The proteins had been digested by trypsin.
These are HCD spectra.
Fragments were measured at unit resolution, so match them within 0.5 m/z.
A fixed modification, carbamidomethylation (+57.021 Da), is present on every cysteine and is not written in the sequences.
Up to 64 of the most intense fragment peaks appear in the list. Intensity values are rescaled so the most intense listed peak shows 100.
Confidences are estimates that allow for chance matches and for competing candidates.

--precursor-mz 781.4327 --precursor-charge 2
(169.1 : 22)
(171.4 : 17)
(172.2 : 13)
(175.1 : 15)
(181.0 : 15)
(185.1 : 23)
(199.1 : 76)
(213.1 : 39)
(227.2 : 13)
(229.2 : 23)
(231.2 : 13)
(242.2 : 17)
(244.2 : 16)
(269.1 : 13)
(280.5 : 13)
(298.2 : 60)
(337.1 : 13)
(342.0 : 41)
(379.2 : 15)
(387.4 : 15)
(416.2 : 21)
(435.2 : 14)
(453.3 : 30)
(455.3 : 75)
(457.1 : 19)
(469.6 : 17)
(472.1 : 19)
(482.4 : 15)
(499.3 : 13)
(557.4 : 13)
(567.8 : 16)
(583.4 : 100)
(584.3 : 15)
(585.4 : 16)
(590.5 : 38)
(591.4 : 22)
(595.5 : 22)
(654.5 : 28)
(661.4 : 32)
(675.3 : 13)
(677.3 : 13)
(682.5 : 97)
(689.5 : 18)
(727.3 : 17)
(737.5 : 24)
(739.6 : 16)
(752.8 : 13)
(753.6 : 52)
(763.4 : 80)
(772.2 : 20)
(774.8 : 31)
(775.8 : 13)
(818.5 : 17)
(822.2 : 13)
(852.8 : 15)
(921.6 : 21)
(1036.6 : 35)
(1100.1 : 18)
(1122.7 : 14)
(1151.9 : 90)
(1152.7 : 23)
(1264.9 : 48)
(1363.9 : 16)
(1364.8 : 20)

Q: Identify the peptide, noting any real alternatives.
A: VVVIDDFLASGGTLR
Estimated confidence: 99%

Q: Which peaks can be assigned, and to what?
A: {"y1": 175.1, "y6": 590.5, "y7": 661.4, "y8": 774.8, "y9": 921.6, "y10": 1036.6, "y11": 1151.9, "y12": 1264.9, "y13": 1363.9, "y13++": 682.5, "b2": 199.1, "b3": 298.2, "b3-H2O": 280.5, "a2": 171.4, "y8 13C": 775.8, "y11 13C": 1152.7}

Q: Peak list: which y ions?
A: y1, y6, y7, y8, y9, y10, y11, y12 and y13.